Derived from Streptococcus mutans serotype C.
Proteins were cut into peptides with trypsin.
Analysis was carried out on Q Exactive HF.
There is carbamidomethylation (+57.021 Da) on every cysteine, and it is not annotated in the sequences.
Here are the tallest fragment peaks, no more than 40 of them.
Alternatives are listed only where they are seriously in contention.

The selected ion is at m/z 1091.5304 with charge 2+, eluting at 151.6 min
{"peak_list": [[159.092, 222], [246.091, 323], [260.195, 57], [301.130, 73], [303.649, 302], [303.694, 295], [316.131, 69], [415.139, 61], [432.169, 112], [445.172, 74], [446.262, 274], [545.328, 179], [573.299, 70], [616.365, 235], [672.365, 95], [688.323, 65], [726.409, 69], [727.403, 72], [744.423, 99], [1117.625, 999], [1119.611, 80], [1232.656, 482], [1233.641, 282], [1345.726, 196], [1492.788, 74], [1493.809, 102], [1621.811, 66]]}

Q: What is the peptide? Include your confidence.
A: MNWEEFLDPYIQAVGELK
Estimated confidence: 99%

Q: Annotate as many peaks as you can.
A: 159.092 [imm. W] | 246.091 [b2] | 260.195 [y2] | 301.130 [NW internal] | 316.131 [WE internal] | 415.139 [b3-NH3] | 432.169 [b3] | 445.172 [WEE internal] | 446.262 [y4] | 545.328 [y5] | 573.299 [PYIQA internal] | 616.365 [y6] | 672.365 [PYIQAV internal] | 726.409 [y7-H2O] | 727.403 [y7-NH3] | 744.423 [y7] | 1117.625 [y10] | 1232.656 [y11] | 1345.726 [y12] | 1492.788 [y13]

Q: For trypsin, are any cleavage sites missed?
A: Zero missed sites.

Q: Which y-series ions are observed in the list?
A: y2, y4, y5, y6, y7, y10, y11, y12 and y13.